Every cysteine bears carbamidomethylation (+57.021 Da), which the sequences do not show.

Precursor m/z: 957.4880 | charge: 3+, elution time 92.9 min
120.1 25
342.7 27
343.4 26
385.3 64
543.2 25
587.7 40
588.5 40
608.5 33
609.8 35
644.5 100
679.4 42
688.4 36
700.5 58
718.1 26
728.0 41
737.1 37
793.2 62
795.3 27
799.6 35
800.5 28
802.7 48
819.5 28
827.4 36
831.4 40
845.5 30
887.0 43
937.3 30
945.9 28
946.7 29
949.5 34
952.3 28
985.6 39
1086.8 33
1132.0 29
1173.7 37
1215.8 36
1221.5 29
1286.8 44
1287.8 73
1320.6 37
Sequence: IADRMEDNLDLIALAETWDNGKPIR as its M+1 isotope (tentative) / IADRMEDN(+0.98)LDLIALAETWDNGKPIR (speculative)
Neutral mass: 2869.442 Da (M+1 peak)
Peak identities (first sequence):
385.3,y3
342.7,y6 2+
799.6,y7
985.6,y8
1086.8,y9
1215.8,y10
608.5,y10 2+
831.4,b7
1173.7,b10
587.7,b10 2+ or b5
700.5,y12 2+ or b12 2+
1286.8,y11 or b11

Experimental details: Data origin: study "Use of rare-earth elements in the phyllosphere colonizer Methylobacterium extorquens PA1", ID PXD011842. The origin of the sample is Methylorubrum extorquens PA1. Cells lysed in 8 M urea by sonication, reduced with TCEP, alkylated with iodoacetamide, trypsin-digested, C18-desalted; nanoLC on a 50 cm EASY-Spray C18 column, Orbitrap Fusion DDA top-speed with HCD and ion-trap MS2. The protease used was trypsin. MS2 spectra: HCD, acquired on Orbitrap Fusion. Expect fragment mass errors of up to 0.5 m/z.